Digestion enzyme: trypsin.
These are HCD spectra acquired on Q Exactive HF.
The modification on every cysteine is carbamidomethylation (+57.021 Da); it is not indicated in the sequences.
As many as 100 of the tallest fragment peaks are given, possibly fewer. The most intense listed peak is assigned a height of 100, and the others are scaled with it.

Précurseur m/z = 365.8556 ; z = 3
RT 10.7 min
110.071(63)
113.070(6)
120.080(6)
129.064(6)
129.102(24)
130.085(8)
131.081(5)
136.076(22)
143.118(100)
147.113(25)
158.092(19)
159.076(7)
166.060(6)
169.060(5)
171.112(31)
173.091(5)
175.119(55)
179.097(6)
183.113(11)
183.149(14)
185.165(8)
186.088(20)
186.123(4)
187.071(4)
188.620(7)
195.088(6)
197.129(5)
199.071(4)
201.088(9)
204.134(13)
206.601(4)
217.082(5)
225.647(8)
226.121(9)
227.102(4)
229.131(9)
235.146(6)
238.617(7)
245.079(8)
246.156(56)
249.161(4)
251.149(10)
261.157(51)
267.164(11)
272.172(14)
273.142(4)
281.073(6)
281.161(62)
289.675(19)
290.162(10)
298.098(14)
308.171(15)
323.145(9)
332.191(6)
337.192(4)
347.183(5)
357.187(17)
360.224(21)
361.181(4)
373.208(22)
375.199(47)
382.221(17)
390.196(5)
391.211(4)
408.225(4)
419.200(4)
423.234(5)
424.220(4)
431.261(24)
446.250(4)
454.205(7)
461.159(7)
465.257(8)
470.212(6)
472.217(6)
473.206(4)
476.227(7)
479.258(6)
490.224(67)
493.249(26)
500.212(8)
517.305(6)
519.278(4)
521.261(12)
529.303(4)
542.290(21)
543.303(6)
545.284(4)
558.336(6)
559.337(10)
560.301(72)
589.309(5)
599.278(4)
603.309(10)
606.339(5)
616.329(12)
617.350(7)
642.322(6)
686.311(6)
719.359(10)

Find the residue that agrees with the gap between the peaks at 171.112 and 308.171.
gap=137.059; residue=histidine (H); residue mass=137.059

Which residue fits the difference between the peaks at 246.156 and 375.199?
They sit 129.043 apart, and that matches glutamate (E) (residue mass 129.043).

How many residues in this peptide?
It contains 10 residues.

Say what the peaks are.
143.118 (a2); 490.224 (y4); 110.071 (H immonium); 246.156 (y2); 175.119 (y1); 375.199 (y3); 171.112 (b2); 493.249 (b5); 186.088 (int(GQ)); 158.092 (y1-NH3); 357.187 (y3-H2O); 308.171 (b3); 603.309 (y5); 251.149 (int(LH)); 290.162 (b3-H2O); 323.145 (int(HGQ)); 229.131 (y2-NH3); 201.088 (int(EA)); 245.079 (int(DE)); 465.257 (a5); 238.617 (b5-NH3^2); 476.227 (b5-NH3); 195.088 (int(HG)); 179.097 (y3-H2O^2); 472.217 (y4-H2O); 606.339 (b6); 347.183 (b4-H2O); 217.082 (int(DE-CO)); 589.309 (b6-NH3); 173.091 (int(EA-CO)); 361.181 (b7^2)

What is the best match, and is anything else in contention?
1. GLHGQLDEAR - 99%

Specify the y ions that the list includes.
y1, y2, y3, y4 and y5.

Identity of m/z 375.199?
The ion y3 gives the peak at m/z 375.199; it corresponds to the last 3 residues (EAR), charge 1+.

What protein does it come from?
Ribosome binding protein 1 (RRBP1, F1MDC1), residues 1090 to 1099.

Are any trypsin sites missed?
None.